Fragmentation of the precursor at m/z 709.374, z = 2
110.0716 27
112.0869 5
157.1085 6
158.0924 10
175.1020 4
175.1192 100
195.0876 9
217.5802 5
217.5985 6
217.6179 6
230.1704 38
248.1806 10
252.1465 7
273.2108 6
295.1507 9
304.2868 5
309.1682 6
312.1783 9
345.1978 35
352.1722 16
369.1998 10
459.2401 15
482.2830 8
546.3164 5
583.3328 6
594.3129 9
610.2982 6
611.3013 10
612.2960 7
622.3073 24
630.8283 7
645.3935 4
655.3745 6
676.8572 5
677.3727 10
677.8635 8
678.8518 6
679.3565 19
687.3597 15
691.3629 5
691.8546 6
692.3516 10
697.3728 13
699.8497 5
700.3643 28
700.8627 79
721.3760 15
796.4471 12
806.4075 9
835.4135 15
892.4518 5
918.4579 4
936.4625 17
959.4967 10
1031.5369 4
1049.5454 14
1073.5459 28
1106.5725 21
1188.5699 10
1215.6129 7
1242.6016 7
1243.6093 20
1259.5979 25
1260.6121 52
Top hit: (+229.16)-DNYVNTIGHR
Chance of being right: 99%
PTMs: a TMT 6/10/11-plex tag on the N-terminus
Formula: C58[13C]4H97N18[15N]O19
Bond coverage: 9 of 9
Protein's organism: Rattus norvegicus
Interpreted peaks:
110.0716 27 imm. H
112.0869 5 imm. R-NH3
157.1085 6 y1-H2O
158.0924 10 y1-NH3
175.1020 4 ?
175.1192 100 y1
195.0876 9 int GH
217.5802 5 ?
217.5985 6 ?
217.6179 6 ?
230.1704 38 cleaved tag
248.1806 10 ?
252.1465 7 ?
273.2108 6 ?
295.1507 9 y2-NH3
304.2868 5 ?
309.1682 6 ?
312.1783 9 y2
345.1978 35 b1
352.1722 16 y3-NH3
369.1998 10 y3
459.2401 15 b2
482.2830 8 y4
546.3164 5 ?
583.3328 6 y5
594.3129 9 a3
610.2982 6 ?
611.3013 10 ?
612.2960 7 ?
622.3073 24 b3
630.8283 7 ?
645.3935 4 ?
655.3745 6 ?
676.8572 5 ?
677.3727 10 ?
677.8635 8 ?
678.8518 6 ?
679.3565 19 y6-H2O
687.3597 15 ?
691.3629 5 ?
691.8546 6 ?
692.3516 10 ?
697.3728 13 y6
699.8497 5 ?
700.3643 28 prec-H2O 2+
700.8627 79 prec-NH3 2+
721.3760 15 b4
796.4471 12 y7
806.4075 9 ?
835.4135 15 b5
892.4518 5 ?
918.4579 4 b6-H2O
936.4625 17 b6
959.4967 10 y8
1031.5369 4 b7-H2O
1049.5454 14 b7
1073.5459 28 y9
1106.5725 21 b8
1188.5699 10 ?
1215.6129 7 ?
1242.6016 7 ?
1243.6093 20 ?
1259.5979 25 ?
1260.6121 52 ?

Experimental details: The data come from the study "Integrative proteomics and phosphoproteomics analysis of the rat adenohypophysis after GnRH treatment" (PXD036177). The sample analysed here came from Rattus norvegicus. Sample details: material: adenohypophysis; multiplexed conditions: negative control and GnRH (gonadorelin) treated. Enzyme used for proteolysis: trypsin. The instrument was Q Exactive HF, and the fragmentation method was HCD.